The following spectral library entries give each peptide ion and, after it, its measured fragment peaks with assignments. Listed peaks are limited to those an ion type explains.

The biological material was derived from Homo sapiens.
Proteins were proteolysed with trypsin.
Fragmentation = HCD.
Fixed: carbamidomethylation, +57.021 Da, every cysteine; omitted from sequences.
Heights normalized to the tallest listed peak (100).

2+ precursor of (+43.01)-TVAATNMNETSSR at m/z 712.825
[216.10, 2] internal-TN|[216.13, 1] a2|[226.12, 88] b2-H2O|[242.15, 4] internal-VAA
[244.13, 54] b2|[262.15, 7] y2|[287.17, 4] a3|[315.17, 100] b3
[343.20, 7] internal-VAAT|[349.18, 14] y3|[386.20, 26] b4|[450.23, 19] y4
[469.24, 7] b5-H2O|[487.25, 6] b5|[511.22, 3] y9-H2O^2|[511.71, 3] y9-NH3^2
[520.22, 4] y9^2|[546.74, 10] y10-H2O^2|[561.26, 1] y5-H2O|[579.27, 11] y5
[631.79, 4] y12-H2O^2|[675.30, 2] y6-H2O|[676.28, 3] y6-NH3|[693.31, 37] y6
[732.33, 5] b7|[807.32, 2] y7-NH3|[824.35, 33] y7|[921.37, 7] y8-NH3
[938.40, 50] y8|[1021.43, 4] y9-H2O|[1022.42, 12] y9-NH3|[1039.44, 97] y9
[1092.47, 16] y10-H2O|[1093.46, 20] y10-NH3|[1110.48, 77] y10|[1164.49, 12] y11-NH3
[1181.52, 40] y11|[1280.59, 3] y12
Assignment confidence: 99%

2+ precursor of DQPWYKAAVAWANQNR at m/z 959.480
[136.08, 10] immonium Y|[159.09, 12] immonium W|[226.08, 7] b2-H2O|[244.09, 14] b2
[256.15, 25] internal-PW-CO|[284.14, 64] internal-PW|[447.21, 29] internal-PWY|[499.24, 10] a4
[527.23, 9] b4|[531.27, 9] y4|[602.31, 13] y5|[788.39, 31] y6
[837.93, 24] y14^2|[859.42, 70] y7|[893.45, 27] y15-NH3^2|[1029.53, 69] y9
[1100.57, 100] y10|[1228.67, 43] y11|[1391.73, 14] y12|[1577.82, 12] y13
Assignment confidence: 99%

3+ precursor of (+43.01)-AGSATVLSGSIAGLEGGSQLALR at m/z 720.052
[201.12, 6] internal-TV|[231.11, 6] a3|[241.09, 27] b3-H2O|[242.15, 4] internal-QL
[259.10, 12] b3|[288.20, 16] y2|[311.17, 3] internal-SQL-H2O|[312.13, 29] b4-H2O
[329.18, 3] internal-SQL|[330.14, 12] b4|[345.18, 3] internal-LSGS|[359.24, 15] y3
[413.18, 46] b5-H2O|[431.19, 13] b5|[472.33, 10] y4|[512.24, 50] b6-H2O
[586.32, 6] y12^2|[643.33, 10] b7|[687.41, 11] y6|[727.40, 5] y7-NH3
[730.37, 5] b8|[744.43, 24] y7|[801.46, 100] y8|[814.95, 4] y17^2
[912.49, 10] y9-H2O|[930.50, 67] y9|[1043.58, 11] y10|[1083.58, 3] y11-NH3
[1100.60, 55] y11|[1171.64, 37] y12|[1284.71, 4] y13|[1428.77, 4] y15
[1515.80, 4] y16
Assignment confidence: 99%